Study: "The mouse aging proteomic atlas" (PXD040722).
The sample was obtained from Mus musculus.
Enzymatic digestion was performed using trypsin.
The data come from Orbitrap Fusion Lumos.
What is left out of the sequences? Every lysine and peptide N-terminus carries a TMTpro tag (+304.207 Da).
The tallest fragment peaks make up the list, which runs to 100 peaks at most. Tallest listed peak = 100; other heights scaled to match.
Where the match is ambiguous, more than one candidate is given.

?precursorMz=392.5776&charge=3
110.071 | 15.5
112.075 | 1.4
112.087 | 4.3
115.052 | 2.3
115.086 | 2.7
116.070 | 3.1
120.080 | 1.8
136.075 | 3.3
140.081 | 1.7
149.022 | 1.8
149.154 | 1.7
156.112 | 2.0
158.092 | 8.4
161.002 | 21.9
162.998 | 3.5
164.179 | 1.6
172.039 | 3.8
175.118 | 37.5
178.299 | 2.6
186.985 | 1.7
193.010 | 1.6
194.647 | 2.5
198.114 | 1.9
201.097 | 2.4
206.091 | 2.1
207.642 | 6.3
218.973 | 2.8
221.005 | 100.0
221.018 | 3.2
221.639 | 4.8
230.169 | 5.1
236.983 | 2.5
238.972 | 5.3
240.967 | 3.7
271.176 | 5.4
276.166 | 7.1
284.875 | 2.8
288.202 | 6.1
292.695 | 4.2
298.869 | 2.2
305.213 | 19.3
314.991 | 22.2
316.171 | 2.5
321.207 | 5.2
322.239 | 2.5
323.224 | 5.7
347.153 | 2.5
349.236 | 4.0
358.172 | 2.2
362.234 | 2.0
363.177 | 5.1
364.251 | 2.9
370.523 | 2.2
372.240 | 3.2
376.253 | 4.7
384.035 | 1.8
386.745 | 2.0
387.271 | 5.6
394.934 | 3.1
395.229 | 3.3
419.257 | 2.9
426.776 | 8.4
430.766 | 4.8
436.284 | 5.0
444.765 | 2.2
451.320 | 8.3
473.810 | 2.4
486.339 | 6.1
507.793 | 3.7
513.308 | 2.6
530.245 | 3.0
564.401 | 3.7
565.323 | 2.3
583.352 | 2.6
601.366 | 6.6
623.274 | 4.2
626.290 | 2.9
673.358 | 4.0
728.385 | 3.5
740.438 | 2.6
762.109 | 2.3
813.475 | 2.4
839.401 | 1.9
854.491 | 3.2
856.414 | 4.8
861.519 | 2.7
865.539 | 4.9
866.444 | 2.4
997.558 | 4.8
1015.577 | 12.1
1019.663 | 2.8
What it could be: {"NRDVVLR": "secure"}
PTMs: only the fixed ones; Monoisotopic mass: 1174.7107 Da; Share of listed intensity explained: 22%; Taxon: Mus musculus; Precursor neutral mass: 1174.711 Da; Stretches of unproven order: none
Matched peaks: 175.118 = y1; 305.213 = cleaved tag; 158.092 = y1-NH3; 601.366 = y5; 288.202 = y2; 486.339 = y4; 387.271 = y3; 271.176 = y2-NH3; 112.087 = R-NH3 immonium; 673.358 = b3-NH3; 395.229 = b4++; 419.257 = b1; 740.438 = y6-NH3; 583.352 = y5-H2O; 444.765 = b5++